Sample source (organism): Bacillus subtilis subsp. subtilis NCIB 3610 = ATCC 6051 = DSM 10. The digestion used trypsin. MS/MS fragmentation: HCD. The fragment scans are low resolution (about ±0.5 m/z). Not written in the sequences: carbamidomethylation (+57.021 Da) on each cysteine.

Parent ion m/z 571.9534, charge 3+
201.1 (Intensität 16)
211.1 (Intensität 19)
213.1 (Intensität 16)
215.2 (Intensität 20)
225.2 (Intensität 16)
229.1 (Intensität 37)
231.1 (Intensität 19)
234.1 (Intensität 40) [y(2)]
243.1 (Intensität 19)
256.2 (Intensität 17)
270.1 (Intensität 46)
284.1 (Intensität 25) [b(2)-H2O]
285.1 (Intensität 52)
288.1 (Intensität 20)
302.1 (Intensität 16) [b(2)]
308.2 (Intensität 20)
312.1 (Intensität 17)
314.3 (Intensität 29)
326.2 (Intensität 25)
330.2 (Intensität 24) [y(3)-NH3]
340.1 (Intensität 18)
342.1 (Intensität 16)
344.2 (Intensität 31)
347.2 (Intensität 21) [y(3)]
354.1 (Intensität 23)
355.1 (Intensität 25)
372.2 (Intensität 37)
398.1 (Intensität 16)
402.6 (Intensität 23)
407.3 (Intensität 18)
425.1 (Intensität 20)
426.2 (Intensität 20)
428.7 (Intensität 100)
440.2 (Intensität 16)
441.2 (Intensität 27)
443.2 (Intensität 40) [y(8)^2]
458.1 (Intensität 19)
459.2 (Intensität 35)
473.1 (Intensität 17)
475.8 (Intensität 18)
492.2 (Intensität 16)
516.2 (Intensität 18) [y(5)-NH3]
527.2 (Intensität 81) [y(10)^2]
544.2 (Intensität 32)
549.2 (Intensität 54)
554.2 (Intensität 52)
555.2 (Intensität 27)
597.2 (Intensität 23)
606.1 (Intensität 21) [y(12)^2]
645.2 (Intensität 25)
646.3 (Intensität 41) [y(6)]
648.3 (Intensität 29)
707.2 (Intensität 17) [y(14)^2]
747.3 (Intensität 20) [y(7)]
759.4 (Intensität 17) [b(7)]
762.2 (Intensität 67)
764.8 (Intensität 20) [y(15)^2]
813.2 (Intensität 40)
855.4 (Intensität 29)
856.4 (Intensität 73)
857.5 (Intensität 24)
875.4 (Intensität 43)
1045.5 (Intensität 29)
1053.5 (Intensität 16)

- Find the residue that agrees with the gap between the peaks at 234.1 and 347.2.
  The gap amounts to 113.1; the matching residue is leucine or isoleucine (L/I) at residue mass 113.1.

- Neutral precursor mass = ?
  The value is 1712.838 Da, the product of (m/z − 1.00728) and 3.

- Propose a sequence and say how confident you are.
  WDSDGTPAHTLSVISK
ID confidence: 0.99
Lower-ranked matches: -

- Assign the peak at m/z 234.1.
  Ion y(2) is the peak at m/z 234.1: the last 2 residues (SK), charge 1+.

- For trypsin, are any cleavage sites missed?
  No missed sites.

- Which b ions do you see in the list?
  b2 and b7.

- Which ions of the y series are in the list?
  y2, y3, y6, y7, y8, y10, y12, y14 and y15.